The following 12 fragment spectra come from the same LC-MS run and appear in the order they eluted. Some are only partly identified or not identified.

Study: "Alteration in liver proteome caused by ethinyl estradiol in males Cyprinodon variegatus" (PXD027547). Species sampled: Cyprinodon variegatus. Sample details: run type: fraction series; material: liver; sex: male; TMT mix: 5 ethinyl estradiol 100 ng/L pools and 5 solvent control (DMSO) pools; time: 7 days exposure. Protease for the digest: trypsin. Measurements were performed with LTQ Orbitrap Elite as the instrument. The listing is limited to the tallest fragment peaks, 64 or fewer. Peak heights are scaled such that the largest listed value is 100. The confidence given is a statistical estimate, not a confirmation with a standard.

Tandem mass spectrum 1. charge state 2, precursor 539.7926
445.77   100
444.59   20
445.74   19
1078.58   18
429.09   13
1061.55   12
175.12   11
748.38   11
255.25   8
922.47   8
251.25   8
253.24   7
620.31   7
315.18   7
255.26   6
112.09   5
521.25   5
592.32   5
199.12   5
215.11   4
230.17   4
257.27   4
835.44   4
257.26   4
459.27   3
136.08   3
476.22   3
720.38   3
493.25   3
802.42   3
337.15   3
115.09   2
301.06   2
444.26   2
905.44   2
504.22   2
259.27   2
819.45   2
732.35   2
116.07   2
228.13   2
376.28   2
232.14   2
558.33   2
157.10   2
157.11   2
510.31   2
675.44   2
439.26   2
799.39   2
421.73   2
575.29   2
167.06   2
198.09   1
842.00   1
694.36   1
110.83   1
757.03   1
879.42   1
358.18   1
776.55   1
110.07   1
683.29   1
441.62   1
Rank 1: RSGGYVAGVGR 0.99
Measured neutral mass: 1077.571 Da
Interpreted peaks:
y1 175.12
y2 232.14
y5 459.27
y6 558.33
y9 835.44
y10 922.47
b4 358.18
b5 521.25
b6 620.31
b8 748.38
y1-18 157.11
y2-17 215.11
y10-17 905.44
b5-17 504.22
a5 493.25
a6 592.32
a8 720.38
precursor 1078.58
immonium R-17 112.09
immonium Y 136.08

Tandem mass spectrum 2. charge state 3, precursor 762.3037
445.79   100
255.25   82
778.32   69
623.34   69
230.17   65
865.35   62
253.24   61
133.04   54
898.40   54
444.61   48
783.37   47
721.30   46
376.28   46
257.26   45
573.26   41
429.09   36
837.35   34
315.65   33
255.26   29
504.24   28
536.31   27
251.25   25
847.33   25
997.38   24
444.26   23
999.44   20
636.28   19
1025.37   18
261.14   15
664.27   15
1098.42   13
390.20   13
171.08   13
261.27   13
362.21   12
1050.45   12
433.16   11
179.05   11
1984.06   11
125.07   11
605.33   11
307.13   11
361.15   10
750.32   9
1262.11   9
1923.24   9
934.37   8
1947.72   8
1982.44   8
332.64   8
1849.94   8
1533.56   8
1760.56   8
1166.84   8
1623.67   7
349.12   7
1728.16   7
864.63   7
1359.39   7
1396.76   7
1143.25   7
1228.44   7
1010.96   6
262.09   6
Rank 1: (tmt)-C(cam)NC(cam)GGSC(cam)TC(cam)TN(deam)C(cam)SC(cam)K(tmt) 0.90
Protein's organism: Cyprinodon variegatus; Measured neutral mass: 2283.889 Da
Interpreted peaks:
y1 376.28
y2 536.31
y3 623.34
y4 783.37
y5 898.40
y6 999.44
b1 390.20
b2 504.24
b3 664.27
b4 721.30
b5 778.32
b6 865.35
b7 1025.37
y3-18 605.33
b6-18 847.33
a1 362.21
a3 636.28
a5 750.32
a6 837.35
internal SC(cam)T 349.12
immonium C(cam) 133.04
intact tag 230.17

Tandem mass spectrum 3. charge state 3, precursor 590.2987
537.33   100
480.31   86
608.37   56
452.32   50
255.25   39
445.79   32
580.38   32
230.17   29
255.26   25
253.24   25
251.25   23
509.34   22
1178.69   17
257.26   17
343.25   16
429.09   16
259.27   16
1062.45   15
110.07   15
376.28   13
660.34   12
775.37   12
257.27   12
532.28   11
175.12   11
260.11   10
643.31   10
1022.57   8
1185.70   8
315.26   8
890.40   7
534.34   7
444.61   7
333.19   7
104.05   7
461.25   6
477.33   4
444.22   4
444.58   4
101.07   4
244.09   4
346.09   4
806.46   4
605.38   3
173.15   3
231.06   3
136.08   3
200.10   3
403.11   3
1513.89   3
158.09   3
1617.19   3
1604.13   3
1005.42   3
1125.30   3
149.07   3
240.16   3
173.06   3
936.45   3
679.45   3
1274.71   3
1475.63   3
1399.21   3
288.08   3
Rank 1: (tmt)-LHGAVGN(deam)DDQAQSAR 0.99
Protein's organism: Cyprinodon variegatus; Measured neutral mass: 1767.874 Da
Interpreted peaks:
y1 175.12
y3 333.19
y4 461.25
y5 532.28
y6 660.34
y7 775.37
y8 890.40
y9 1005.42
y10 1062.45
b1 343.25
b2 480.31
b3 537.33
b4 608.37
y1-17 158.09
y4-17 444.22
y6-17 643.31
a1 315.26
a2 452.32
a3 509.34
a4 580.38
internal GN(deam) 173.06
internal QA 200.10
internal N(deam)D 231.06
internal DQ 244.09
internal GN(deam)D 288.08
internal N(deam)DD 346.09
internal GN(deam)DD 403.11
immonium Q 101.07
immonium H 110.07
intact tag 230.17

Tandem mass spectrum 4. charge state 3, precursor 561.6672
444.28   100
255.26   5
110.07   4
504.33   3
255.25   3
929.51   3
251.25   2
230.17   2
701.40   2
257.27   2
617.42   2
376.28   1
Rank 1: VK(tmt)EDLDHLQK(tmt) 0.90
Measured neutral mass: 1681.980 Da
Interpreted peaks:
y1 376.28
y2 504.33
y3 617.42
b4 701.40
b6 929.51
immonium H 110.07
intact tag 230.17

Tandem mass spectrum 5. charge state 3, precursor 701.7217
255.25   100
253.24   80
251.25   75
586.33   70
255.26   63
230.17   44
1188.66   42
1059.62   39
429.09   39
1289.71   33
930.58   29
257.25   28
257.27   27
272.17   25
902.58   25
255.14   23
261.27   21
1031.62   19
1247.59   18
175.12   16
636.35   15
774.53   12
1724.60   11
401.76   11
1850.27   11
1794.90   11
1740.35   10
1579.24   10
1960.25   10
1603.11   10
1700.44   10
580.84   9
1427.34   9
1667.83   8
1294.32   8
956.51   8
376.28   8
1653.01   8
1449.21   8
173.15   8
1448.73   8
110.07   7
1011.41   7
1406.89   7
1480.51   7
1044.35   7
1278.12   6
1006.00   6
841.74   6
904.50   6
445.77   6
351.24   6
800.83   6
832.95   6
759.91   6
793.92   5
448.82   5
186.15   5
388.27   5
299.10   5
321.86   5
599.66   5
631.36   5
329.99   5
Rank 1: (tmt)-K(tmt)GGTQEETLN(deam)SNIPR 0.90
Protein's organism: Cyprinodon variegatus; Measured neutral mass: 2102.143 Da
Interpreted peaks:
y1 175.12
y2 272.17
y5 586.33
b3^2 351.24
b4^2 401.76
b5 930.58
b6 1059.62
b7 1188.66
b8 1289.71
y2-17 255.14
b8-18^2 636.35
b11-18^2 793.92
b14-17^2 956.51
a5 902.58
a6 1031.62
intact tag 230.17

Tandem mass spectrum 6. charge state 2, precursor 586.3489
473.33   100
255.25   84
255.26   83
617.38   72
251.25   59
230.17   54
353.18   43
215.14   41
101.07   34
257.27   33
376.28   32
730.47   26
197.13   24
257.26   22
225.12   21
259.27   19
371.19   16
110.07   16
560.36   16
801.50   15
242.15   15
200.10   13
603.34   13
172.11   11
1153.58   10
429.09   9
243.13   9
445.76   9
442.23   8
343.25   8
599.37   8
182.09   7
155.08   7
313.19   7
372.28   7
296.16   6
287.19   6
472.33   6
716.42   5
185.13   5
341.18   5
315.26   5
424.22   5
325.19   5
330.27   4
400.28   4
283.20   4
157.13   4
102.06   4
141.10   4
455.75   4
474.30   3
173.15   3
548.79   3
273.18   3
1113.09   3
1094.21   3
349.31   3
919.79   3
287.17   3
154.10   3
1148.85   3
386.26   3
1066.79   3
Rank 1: ELQALGSPK(tmt) 0.99
Protein's organism: Cyprinodon variegatus; Measured neutral mass: 1170.683 Da
Interpreted peaks:
y1 376.28
y2 473.33
y3 560.36
y4 617.38
y5 730.47
y6 801.50
b2 243.13
b3 371.19
b4 442.23
y4-18 599.37
b2-18 225.12
b3-18 353.18
b4-18 424.22
a1 102.06
a2 215.14
internal ALG 242.15
internal LQA 313.19
immonium Q 101.07
intact tag 230.17

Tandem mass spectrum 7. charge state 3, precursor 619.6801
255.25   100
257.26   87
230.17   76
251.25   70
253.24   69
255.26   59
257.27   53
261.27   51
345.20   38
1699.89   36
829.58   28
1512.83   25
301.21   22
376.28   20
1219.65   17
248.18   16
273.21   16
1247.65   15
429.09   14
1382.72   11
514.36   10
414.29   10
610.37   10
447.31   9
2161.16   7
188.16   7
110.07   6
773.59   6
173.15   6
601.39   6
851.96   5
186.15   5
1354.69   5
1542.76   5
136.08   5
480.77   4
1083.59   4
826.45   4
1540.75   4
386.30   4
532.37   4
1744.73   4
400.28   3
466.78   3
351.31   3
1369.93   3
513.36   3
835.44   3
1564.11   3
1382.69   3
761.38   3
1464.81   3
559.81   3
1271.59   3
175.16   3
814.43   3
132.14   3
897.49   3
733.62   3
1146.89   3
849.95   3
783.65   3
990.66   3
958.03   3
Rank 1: (tmt)-N(deam)K(tmt)EEASEYAK(tmt) 0.85
Protein's organism: Cyprinodon variegatus; Measured neutral mass: 1856.018 Da
Interpreted peaks:
y1 376.28
y2 447.31
y3 610.37
y5 826.45
y6 897.49
y9 1512.83
b1 345.20
b4^2 480.77
b6^2 559.81
b7 1247.65
a7 1219.65
immonium Y 136.08
intact tag 230.17

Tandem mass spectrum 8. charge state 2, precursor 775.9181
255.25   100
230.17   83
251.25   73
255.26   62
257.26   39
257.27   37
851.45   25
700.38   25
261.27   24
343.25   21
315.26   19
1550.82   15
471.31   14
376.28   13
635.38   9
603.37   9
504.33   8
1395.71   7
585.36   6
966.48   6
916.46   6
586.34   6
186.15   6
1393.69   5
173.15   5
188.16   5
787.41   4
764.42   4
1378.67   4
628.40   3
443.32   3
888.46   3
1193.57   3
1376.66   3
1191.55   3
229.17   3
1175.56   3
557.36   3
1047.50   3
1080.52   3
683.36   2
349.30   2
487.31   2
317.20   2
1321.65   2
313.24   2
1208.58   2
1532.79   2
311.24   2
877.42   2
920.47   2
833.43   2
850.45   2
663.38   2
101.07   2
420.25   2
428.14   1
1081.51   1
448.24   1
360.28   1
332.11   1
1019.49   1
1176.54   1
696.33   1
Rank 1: (tmt)-LQNN(deam)SEMQK(tmt) 0.99
Protein's organism: Cyprinodon variegatus; Measured neutral mass: 1549.822 Da
Interpreted peaks:
y1 376.28
y2 504.33
y3 635.38
y4 764.42
y5 851.45
y6 966.48
y7 1080.52
y8 1208.58
b1 343.25
b2 471.31
b3 585.36
b4 700.38
b5 787.41
b6 916.46
b7 1047.50
b8 1175.56
y2-17 487.31
y5-18 833.43
y8-17 1191.55
b4-17 683.36
a1 315.26
a2 443.32
a3 557.36
a6 888.46
precursor 1550.82
internal N(deam)SE 332.11
immonium Q 101.07
intact tag 230.17

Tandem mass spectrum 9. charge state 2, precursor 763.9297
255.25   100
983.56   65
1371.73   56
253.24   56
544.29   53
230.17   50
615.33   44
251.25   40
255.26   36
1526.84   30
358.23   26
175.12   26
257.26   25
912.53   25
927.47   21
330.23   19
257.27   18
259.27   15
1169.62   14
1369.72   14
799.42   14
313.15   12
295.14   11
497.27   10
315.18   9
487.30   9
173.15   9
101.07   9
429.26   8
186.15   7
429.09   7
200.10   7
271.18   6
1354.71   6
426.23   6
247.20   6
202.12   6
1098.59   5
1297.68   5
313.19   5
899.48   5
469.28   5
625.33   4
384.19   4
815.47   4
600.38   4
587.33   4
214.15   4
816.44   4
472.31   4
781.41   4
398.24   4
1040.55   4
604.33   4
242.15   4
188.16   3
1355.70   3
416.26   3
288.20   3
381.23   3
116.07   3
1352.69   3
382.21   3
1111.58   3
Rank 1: (tmt)-QADAPSQLAQIR 0.99
Protein's organism: Cyprinodon variegatus; Measured neutral mass: 1525.845 Da
Interpreted peaks:
y1 175.12
y2 288.20
y3 416.26
y4 487.30
y5 600.38
y7 815.47
y8 912.53
y9 983.56
y10 1098.59
y11 1169.62
b1 358.23
b2 429.26
b3 544.29
b4 615.33
b6 799.42
b7 927.47
b8 1040.55
y2-17 271.18
b6-18 781.41
a1 330.23
a4 587.33
a7 899.48
precursor 1526.84
internal PSQ-18 295.14
internal PSQ 313.15
internal QLA 313.19
internal APSQ 384.19
internal PSQL 426.23
internal PSQLA 497.27
internal PSQLAQ 625.33
immonium Q 101.07
intact tag 230.17

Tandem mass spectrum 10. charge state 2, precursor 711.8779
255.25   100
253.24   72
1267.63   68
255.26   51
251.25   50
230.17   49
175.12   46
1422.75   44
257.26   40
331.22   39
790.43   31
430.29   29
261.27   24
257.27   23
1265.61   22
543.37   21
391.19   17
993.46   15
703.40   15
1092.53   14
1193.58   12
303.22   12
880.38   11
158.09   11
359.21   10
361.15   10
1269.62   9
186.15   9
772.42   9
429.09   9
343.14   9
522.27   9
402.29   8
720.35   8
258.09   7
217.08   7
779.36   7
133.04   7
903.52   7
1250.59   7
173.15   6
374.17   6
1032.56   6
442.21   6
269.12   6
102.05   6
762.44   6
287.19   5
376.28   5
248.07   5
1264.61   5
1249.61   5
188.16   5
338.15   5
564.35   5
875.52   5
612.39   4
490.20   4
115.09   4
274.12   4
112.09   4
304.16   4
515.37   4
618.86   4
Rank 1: (tmt)-EYPC(cam)LAAVNR with an M+1 precursor 0.40; else (tmt)-TVIC(cam)GATSTQR 0.10
Measured neutral mass: 1421.741 Da (M+1 peak)
Interpreted peaks (first sequence):
y1 175.12
b1 359.21
b2 522.27
b4 779.36
y1-17 158.09
a1 331.22
immonium E 102.05
immonium R-17 112.09
immonium C(cam) 133.04
intact tag 230.17

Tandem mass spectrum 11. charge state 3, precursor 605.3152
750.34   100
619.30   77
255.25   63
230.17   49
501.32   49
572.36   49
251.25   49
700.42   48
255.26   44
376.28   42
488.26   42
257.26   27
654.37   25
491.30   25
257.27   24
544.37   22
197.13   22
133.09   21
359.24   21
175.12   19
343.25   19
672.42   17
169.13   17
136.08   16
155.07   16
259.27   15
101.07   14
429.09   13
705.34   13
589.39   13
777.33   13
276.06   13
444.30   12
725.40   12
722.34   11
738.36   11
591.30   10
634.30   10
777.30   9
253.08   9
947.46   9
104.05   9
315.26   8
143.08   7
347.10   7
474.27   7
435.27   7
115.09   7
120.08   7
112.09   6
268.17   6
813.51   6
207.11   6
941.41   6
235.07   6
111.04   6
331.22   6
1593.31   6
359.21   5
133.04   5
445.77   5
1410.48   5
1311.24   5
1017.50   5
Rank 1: (tmt)-EEMMPVAAAYDK(tmt) with an M+1 precursor 0.99
Protein's organism: Cyprinodon variegatus; Measured neutral mass: 1812.924 Da (M+1 peak)
Interpreted peaks:
y1 376.28
y2 491.30
y3 654.37
y4 725.40
b1 359.21
b2 488.26
b3 619.30
b4 750.34
b7 1017.50
a1 331.22
a3 591.30
a4 722.34
internal PVA 268.17
immonium M 104.05
immonium Y 136.08
intact tag 230.17

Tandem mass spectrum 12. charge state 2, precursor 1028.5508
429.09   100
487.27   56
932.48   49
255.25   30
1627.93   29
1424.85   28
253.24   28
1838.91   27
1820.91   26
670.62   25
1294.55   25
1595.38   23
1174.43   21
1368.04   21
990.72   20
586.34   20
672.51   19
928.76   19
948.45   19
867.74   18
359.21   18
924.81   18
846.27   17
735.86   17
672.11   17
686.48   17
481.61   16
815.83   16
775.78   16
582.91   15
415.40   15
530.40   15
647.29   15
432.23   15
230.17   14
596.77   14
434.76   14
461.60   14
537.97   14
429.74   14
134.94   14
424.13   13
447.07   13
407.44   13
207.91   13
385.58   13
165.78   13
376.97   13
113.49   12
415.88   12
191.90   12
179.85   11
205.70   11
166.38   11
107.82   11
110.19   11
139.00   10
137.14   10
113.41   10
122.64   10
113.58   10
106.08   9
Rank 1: (tmt)-EQVPNVLN(deam)WETVELR 0.35
Measured neutral mass: 2055.087 Da
Interpreted peaks:
y7 932.48
b1 359.21
b2 487.27
b3 586.34
intact tag 230.17